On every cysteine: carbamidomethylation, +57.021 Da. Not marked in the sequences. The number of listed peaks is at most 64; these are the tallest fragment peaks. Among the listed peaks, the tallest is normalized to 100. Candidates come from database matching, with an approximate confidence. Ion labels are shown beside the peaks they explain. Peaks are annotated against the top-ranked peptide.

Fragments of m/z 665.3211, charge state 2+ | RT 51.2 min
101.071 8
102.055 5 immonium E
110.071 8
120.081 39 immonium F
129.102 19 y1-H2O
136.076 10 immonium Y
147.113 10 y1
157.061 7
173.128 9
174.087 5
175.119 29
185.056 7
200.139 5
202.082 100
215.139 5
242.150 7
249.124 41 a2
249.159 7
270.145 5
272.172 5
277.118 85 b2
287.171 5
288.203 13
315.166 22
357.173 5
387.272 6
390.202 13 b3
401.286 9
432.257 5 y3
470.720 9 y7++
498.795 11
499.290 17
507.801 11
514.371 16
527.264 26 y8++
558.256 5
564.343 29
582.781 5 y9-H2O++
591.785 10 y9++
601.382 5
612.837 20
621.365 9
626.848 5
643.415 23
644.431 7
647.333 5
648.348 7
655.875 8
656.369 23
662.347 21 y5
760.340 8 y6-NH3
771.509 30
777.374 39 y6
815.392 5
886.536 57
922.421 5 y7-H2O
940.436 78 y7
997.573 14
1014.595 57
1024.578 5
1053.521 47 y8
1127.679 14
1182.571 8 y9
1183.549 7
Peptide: FEIYDTEREK [0.99]
Modifications: none | Monoisotopic mass: 1328.6248 Da | Error: +2.1 ppm | Bonds covered: 7 of 9 | Peptide ends: one end was not made by the enzyme | Stretches of unproven order: T6-E7, R8-E9

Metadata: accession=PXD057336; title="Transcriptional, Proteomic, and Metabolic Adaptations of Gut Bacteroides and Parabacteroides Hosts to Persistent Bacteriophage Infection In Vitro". Proteolytic enzyme: trypsin. Instrument: Orbitrap Exploris 480 (fragmentation by HCD).